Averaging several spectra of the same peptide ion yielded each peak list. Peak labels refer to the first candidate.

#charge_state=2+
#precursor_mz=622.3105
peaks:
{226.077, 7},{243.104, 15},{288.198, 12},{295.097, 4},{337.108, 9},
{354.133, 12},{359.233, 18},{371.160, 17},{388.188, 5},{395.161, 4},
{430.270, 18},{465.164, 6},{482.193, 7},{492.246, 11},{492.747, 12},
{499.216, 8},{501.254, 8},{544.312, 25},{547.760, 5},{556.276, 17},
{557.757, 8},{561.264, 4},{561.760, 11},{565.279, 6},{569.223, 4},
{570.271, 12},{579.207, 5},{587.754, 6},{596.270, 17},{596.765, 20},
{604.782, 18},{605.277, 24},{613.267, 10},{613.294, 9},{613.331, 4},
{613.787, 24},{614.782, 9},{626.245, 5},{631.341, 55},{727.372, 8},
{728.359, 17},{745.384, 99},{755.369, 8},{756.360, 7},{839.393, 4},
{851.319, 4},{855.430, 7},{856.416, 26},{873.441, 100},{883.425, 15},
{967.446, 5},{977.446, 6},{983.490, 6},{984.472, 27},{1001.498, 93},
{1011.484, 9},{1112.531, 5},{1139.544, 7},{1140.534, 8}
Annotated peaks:
ion	m/z
y2 +LR	288.198
y3 +A	359.233
y4 +A	430.270
y5 +N	544.312
y6 +S	631.341
y7 +N	745.384
y8 +Q	873.441
y9 +Q	1001.498
y9++	501.254
y10++ +Q	565.279
b2 +NQ	243.104
b3 +Q	371.160
b4 +Q	499.216
y6-H2O	613.331
y7-H2O	727.372
y7-NH3	728.359
y8-H2O	855.430
y8-NH3	856.416
y9-H2O	983.490
y9-NH3	984.472
y9-H2O++	492.246
y10-NH3	1112.531
y10-H2O++	556.276
b2-NH3	226.077
b3-NH3	354.133
b4-NH3	482.193
precursor-H2O++	613.294
precursor-NH3++	613.787
y9-H2O++ isotope	492.747
Best candidate: NQQQNSNAALR (very high, 99%)
Modifications: none
Calculated mass: 1242.6065 Da
Matched intensity: 72%
Bond coverage: 9 of 10
Stretches of unproven order: L10-R11

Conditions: Taxon: Zea mays. Fragmentation by CID.